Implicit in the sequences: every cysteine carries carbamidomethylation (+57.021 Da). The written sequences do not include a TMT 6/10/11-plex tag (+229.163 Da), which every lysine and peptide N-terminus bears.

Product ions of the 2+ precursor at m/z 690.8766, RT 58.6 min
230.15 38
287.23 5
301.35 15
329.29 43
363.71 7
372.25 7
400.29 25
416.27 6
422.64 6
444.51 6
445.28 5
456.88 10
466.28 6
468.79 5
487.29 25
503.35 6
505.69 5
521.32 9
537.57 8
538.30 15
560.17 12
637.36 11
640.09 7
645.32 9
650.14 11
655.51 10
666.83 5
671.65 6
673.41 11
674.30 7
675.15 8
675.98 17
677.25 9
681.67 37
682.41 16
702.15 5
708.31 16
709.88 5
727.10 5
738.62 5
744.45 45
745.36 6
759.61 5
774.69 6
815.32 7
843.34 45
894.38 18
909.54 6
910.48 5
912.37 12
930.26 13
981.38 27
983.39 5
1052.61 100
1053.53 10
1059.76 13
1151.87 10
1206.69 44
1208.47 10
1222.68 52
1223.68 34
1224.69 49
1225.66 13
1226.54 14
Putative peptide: VASWAVSFER
Reliability: 99%
Competing matches: nothing close
PTMs: only the fixed ones
Chemical formula: C61[13C]4H98N15[15N]O17
Theoretical neutral mass: 1379.7400 Da
Error: -1.0 ppm
Bond coverage: 7 of 9
Order not fixed by the main ion series: S7-E9
Matched peaks: 1052.61 = y9, 744.45 = b5, 843.34 = b6, 1206.69 = b9, 329.29 = b1, 681.67 = prec-H2O(2+), 981.38 = y8, 487.29 = b3, 400.29 = b2, 894.38 = y7, 708.31 = y6, 301.35 = a1, 538.30 = y4, 1059.76 = b8-H2O, 912.37 = b7-H2O, 637.36 = y5, 673.41 = b4, 655.51 = b4-H2O, 1053.53 = y9 M+1, 521.32 = y4-NH3, 645.32 = a4, 372.25 = a2, 745.36 = b5 M+1, 287.23 = y2-NH3

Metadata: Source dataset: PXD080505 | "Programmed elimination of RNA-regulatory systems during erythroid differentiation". Species listed for the study: Homo sapiens and Mus musculus. The study asks how the CTLH (GID) ubiquitin ligase complex, directed by YPEL5, eliminates RNA-regulatory proteins during late erythropoiesis. These runs are the 12 basic reversed-phase fractions of one TMT-multiplexed proteomics experiment on sorted blood reticulocytes, apparently comparing mice deficient in UBE2H or MAEA (CTLH pathway components) with controls. Sample details: material: sorted blood reticulocytes; method: TMT multiplexed, SPS-MS3 with FAIMS; fraction: BPRP fraction 01. Enzymatic digestion was performed using trypsin. Fragmentation technique: CID. MS2 resolution: low (0.5 m/z tolerance).